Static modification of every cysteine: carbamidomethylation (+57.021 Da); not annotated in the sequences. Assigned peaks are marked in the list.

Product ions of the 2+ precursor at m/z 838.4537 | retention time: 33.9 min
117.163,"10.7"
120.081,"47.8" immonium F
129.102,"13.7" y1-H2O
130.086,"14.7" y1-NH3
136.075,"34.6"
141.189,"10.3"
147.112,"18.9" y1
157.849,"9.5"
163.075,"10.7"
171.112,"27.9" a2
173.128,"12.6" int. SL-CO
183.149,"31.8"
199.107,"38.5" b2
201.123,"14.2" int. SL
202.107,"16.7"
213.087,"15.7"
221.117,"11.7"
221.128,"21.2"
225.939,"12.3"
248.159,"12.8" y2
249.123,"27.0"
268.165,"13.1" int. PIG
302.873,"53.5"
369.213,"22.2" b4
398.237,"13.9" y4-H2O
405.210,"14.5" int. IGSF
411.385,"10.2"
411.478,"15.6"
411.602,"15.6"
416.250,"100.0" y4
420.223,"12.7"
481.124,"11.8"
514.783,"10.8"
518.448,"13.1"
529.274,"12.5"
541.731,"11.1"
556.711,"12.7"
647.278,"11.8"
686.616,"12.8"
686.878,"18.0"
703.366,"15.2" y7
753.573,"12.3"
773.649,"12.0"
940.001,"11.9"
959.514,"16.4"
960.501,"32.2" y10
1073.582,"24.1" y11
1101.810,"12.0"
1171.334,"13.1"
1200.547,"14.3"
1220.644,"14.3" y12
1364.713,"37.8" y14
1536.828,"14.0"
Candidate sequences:
  TPIGSFLGSLASQ[+0.9840]PATK	probable
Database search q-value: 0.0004; From protein: Acetyl-CoA acetyltransferase, mitochondrial (Acat1, Q8QZT1); Protein positions: 47-63

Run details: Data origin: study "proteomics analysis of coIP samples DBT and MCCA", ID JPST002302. Sample organism: Mus musculus. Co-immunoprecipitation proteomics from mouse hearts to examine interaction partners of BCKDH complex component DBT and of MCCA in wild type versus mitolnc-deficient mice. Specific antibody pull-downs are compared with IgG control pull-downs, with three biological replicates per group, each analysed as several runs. Experimental condition: treatment: IgG control pull-down. enzyme=trypsin. Recorded with HCD fragmentation (instrument: Q Exactive).